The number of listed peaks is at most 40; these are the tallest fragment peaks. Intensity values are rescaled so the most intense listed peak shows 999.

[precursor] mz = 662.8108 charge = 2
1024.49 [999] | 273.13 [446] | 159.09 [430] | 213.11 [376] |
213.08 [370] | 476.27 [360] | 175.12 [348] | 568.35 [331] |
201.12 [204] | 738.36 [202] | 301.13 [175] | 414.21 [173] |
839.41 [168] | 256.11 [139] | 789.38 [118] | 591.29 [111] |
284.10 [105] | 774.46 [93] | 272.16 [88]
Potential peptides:
* NWGGATFDVAMR 0.99
Mods: none | Calculated mass: 1323.6030 Da | Precursor mass error: +3.0 ppm | Bond coverage: 6 of 11 | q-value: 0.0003 | Precursor neutral mass: 1323.607 Da | Order not fixed by the main ion series: N1-W2, G3-A5, V9-M11
Interpreted peaks: {"175.12": "y1", "476.27": "y4", "591.29": "y5", "738.36": "y6", "839.41": "y7", "1024.49": "y10", "301.13": "b2", "284.10": "b2-NH3", "273.13": "a2", "159.09": "W immonium"}

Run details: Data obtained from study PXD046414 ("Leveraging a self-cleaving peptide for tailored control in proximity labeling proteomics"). The sample was obtained from Homo sapiens. Experimental condition: material: cells; extract: streptavidin pull-down of biotinylated proteins. The digest was prepared with trypsin. Instrument for these spectra: Q Exactive HF. The peak lists were processed by MaxQuant, which moves fragments of known charge to their 1+ m/z.